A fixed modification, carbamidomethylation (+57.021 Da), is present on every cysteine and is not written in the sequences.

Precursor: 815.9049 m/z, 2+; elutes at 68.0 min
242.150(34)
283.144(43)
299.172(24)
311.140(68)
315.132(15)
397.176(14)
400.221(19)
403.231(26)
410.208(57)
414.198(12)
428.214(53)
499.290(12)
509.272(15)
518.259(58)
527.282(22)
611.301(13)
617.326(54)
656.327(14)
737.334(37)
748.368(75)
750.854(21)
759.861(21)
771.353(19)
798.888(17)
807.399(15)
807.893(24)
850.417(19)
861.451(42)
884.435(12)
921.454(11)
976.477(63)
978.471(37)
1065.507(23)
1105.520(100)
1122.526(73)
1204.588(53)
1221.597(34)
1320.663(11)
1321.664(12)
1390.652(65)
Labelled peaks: y6 = 737.334, y7 = 850.417, y8 = 921.454, y9 = 978.471, y10 = 1065.507, y11 = 1122.526, y12 = 1221.597, y12²⁺ = 611.301, y13 = 1320.663, b2 = 311.140, b3 = 410.208, b4 = 509.272, a2 = 283.144, parent-NH3²⁺ = 807.399, y13 13C = 1321.664
Candidates: {"YFVVGSGAIGCEMLK": 0.99}
Modifications: only the fixed ones; Elemental formula: C73H115N17O21S2; Theoretical neutral mass: 1629.7895 Da; Precursor mass error: +3.5 ppm; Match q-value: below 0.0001
Apparently also in the isolation window: LQGEVEDLMVDVER, 2+, precursor 816.40. Ions: b2 = 242.150, b3 = 299.172, y3 = 403.231, b4 = 428.214, y4 = 518.259, b5 = 527.282, y5 = 617.326, b6 = 656.327, y6 = 748.368, b7 = 771.353, y7 = 861.451, b8 = 884.435, y8 = 976.477, y9 = 1105.520, y10 = 1204.588, y12 = 1390.652

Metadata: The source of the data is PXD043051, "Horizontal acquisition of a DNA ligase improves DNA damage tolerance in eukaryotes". In terms of species, the sample is from Adineta vaga. Conditions of this sample: material: whole animal soluble protein extract. Peptides were generated by digestion with trypsin. Recorded on timsTOF Pro.